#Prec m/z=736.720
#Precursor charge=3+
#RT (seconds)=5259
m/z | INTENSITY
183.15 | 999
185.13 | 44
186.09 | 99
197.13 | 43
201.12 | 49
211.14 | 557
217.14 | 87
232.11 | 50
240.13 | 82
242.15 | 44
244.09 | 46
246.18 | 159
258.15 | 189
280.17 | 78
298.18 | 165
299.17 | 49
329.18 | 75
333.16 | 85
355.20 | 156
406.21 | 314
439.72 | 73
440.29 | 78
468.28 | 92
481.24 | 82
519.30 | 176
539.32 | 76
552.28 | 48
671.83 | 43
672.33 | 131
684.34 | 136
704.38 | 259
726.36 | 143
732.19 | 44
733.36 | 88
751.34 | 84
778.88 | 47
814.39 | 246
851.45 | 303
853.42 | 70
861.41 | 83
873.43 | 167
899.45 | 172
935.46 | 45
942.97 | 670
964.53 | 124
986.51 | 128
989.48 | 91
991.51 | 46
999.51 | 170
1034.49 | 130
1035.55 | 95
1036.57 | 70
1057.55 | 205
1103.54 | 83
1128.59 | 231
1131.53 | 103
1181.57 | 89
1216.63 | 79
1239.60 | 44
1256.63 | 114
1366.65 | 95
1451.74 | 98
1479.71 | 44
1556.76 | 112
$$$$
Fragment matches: none
Best match: none found
Precursor neutral mass: 2207.138 Da

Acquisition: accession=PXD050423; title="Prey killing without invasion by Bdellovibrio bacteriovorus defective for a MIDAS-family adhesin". The sample: organism: Escherichia coli prey with Bdellovibrio bacteriovorus predator; strain: B. bacteriovorus HD100 Δbd0875 on E. coli S17-1; material: empty bdelloplasts enriched by Percoll gradient; genotype: predator deletion of bd0875 (MIDAS adhesin). Cleavage enzyme: trypsin. Fragment spectra were generated by HCD and measured on Q Exactive.